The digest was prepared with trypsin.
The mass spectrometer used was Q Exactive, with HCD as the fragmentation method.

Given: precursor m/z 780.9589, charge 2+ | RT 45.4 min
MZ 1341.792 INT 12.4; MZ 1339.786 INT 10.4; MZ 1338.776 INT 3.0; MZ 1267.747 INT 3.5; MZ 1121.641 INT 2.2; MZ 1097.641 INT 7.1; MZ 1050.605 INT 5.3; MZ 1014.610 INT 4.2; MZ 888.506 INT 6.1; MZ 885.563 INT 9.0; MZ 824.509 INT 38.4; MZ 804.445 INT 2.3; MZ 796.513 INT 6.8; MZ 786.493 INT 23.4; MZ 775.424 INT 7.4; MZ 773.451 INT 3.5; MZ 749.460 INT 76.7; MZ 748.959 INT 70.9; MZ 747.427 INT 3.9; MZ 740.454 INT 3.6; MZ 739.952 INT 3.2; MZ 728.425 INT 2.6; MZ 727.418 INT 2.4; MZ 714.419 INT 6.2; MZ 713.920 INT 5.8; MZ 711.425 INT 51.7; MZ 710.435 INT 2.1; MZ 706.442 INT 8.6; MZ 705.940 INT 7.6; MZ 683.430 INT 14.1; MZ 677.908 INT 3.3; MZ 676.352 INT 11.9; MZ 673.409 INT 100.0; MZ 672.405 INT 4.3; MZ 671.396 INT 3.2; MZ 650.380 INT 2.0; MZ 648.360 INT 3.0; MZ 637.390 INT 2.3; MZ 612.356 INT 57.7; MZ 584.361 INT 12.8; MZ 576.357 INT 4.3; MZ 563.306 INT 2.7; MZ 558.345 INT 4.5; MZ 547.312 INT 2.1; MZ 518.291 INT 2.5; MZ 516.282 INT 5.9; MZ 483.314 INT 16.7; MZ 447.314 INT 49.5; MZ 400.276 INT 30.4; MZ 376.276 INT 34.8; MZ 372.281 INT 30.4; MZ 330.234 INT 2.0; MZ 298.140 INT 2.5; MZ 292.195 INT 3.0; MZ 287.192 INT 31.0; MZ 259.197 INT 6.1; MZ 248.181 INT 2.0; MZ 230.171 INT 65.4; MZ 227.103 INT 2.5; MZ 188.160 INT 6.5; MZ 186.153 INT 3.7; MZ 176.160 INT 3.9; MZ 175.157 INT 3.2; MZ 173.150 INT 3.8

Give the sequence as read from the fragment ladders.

Taking the precursor at m/z 780.9589 with its charge of 2+, we get a neutral mass of 1559.903 Da.

y ladder, read from the C-terminal end, beginning with water plus a proton (19.018):
y1 376.276: +357.258 = K(+229.16)
y2 447.314: +71.038 = A
y3 576.357: +129.043 = E
y4 673.409: +97.052 = P
y5 786.493: +113.084 = L/I
y6 885.563: +99.070 = V
y7 1014.610: +129.047 = E
End of the y ladder to MH+: 546.30 = perhaps M + W, after taking off the terminal +229.16 (order unknown)

b series read N-terminus first; origin at a proton (1.007):
b1 287.192: +286.185 = G with the terminal +229.16
b2 400.276: +113.084 = L/I
b3 547.312: +147.036 = M(+15.99)
b4 676.352: +129.040 = E
b5 775.424: +99.072 = V
b6 888.506: +113.082 = L/I

We match the spectrum to [+229.1629]-GLM[+15.9949]EVLPEAK[+229.1629], calculated mass 1559.900 Da. The steps do not tell L from I, so the letters chosen there are not shown by the ladders.

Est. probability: 0.99
Fragment matches: {"y4": 673.409, "precursor-CH4SO^2+ M+1": 749.460, "precursor-CH4SO^2+": 748.959, "whole tag": 230.171, "b4-CH4SO": 612.356, "b5-CH4SO": 711.425, "y2": 447.314, "b6-CH4SO": 824.509, "y1": 376.276, "b1": 287.192, "a2": 372.281, "b2": 400.276, "y5": 786.493, "b3-CH4SO": 483.314, "b4": 676.352, "y6": 885.563, "b5": 775.424, "y8-CH4SO": 1097.641, "a1": 259.197, "b6": 888.506, "b8-CH4SO": 1050.605, "y3-H2O": 558.345, "y3": 576.357, "y7": 1014.610, "a5": 747.427, "a4": 648.360, "internal PEA": 298.140, "b9-CH4SO": 1121.641, "b3": 547.312}